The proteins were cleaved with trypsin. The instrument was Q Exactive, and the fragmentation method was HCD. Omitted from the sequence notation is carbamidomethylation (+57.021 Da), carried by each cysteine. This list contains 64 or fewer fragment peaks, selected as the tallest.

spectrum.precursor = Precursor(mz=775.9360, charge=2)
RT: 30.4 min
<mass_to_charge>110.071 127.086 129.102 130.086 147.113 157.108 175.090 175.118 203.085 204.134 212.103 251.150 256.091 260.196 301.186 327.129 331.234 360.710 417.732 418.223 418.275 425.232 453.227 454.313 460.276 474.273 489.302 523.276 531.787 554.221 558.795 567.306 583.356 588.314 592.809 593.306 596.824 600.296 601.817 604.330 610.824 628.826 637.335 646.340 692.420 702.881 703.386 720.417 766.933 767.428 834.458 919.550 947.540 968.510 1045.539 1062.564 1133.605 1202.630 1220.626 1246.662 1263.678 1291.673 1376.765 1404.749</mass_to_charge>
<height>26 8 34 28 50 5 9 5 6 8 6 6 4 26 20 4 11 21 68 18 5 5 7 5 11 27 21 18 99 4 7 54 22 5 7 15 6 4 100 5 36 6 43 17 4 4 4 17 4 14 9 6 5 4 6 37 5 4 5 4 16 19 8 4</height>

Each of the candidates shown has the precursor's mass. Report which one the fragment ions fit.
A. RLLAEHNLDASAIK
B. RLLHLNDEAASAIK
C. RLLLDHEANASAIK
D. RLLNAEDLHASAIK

A, sequence RLLAEHNLDASAIK. Counting the matched b and y ions gives 23 for A, 14 for B, 14 for C and 14 for D.

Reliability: firm, 99%
Explained peaks:
| m/z | ion |
|---|---|
| 147.113 | y1 |
| 260.196 | y2 |
| 331.234 | y3 |
| 489.302 | y5 |
| 604.330 | y6 |
| 968.510 | y9 |
| 454.313 | b4 |
| 583.356 | b5 |
| 720.417 | b6 |
| 834.458 | b7 |
| 417.732 | b7^2 |
| 947.540 | b8 |
| 474.273 | b8^2 |
| 1062.564 | b9 |
| 531.787 | b9^2 |
| 1133.605 | b10 |
| 567.306 | b10^2 |
| 1220.626 | b11 |
| 610.824 | b11^2 |
| 1291.673 | b12 |
| 646.340 | b12^2 |
| 1404.749 | b13 |
| 702.881 | b13^2 |
| 129.102 | y1-18 |
| 130.086 | y1-17 |
| 1263.678 | y12-18 |
| 703.386 | b6-17 |
| 1045.539 | b9-17 |
| 523.276 | b9-17^2 |
| 558.795 | b10-17^2 |
| 1202.630 | b11-18 |
| 601.817 | b11-18^2 |
| 637.335 | b12-18^2 |
| 692.420 | a6 |
| 919.550 | a8 |
| 1376.765 | a13 |
| 766.933 | parent-18^2 |
| 767.428 | parent-17^2 |
| 110.071 | immonium H |